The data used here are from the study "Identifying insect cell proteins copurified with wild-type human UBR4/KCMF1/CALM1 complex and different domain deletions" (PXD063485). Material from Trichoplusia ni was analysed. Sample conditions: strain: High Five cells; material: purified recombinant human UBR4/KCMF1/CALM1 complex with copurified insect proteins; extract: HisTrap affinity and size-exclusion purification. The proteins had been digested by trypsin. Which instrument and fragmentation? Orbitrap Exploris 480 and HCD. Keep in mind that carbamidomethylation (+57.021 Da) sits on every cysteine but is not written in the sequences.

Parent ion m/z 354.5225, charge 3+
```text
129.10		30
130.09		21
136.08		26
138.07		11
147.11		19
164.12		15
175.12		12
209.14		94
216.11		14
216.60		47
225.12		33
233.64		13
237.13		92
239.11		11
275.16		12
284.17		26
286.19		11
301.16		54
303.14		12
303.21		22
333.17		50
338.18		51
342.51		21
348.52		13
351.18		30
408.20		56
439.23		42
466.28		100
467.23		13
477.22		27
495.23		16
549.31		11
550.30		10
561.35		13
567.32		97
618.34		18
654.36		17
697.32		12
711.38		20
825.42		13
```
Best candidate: HVNGSTYRK [very high]
PTMs: none; Molecular formula: C45H72N16O14; Precursor error: +4.0 ppm; Intensity explained: 69%; Organism: Trichoplusia ni; Measured neutral mass: 1060.546 Da; Order not shown by the fragments: H1-V2
Explained peaks:
  466.28 y3
  567.32 y4
  209.14 a2
  237.13 b2
  408.20 b4
  333.17 b3-H2O
  351.18 b3
  129.10 y1-H2O
  477.22 b5-H2O
  136.08 immonium Y
  284.17 y4++
  303.21 y2
  130.09 y1-NH3
  711.38 y6
  147.11 y1
  654.36 y5
  495.23 b5
  825.42 y7
  348.52 p-H2O+++
  233.64 y3++
  275.16 y4-H2O++
  286.19 y2-NH3
  549.31 y4-H2O
  239.11 b5-H2O++
  550.30 y4-NH3